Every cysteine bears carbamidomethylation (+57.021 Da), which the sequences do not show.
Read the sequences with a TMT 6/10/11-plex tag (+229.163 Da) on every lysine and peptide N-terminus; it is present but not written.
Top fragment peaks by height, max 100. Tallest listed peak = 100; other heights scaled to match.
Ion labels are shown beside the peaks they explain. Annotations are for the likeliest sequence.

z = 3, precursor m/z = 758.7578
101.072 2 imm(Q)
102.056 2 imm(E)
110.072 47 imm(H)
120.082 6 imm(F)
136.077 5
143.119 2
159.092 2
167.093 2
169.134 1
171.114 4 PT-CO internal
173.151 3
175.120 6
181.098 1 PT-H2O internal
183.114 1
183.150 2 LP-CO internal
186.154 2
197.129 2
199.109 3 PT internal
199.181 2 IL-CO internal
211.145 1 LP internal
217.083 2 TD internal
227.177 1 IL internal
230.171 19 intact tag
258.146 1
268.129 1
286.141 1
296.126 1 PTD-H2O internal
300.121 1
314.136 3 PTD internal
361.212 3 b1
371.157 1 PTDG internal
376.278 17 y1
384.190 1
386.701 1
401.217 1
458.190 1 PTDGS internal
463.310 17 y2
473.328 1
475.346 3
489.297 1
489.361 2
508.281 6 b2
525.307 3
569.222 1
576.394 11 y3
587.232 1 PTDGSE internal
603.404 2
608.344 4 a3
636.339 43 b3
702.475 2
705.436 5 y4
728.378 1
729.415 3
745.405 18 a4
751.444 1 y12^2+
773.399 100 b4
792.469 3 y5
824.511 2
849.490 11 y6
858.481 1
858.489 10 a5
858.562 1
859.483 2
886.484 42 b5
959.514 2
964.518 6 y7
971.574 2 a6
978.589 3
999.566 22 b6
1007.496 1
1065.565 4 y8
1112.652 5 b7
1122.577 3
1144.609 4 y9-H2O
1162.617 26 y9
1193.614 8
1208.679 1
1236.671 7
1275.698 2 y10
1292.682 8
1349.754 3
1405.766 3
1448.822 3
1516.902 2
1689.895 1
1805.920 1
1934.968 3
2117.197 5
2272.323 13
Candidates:
1. MFQHILLPTDGSELSK: near certain, 99%
Elemental formula: C97[13C]8H170N22[15N]2O29S; Monoisotopic mass: 2273.2495 Da; Intensity explained: 78%; Bond coverage: 15 of 15; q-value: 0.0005; Observed mass: 2273.252 Da; Order taken from the database: none

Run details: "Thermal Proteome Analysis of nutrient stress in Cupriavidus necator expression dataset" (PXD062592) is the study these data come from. Sample source (organism): Cupriavidus necator H16. Experimental condition: strain: H16; material: cells. Peptides were generated by digestion with trypsin. Acquisition instrument: Q Exactive. Processing: isotope clusters collapsed and converted to charge 1; other peaks left as measured.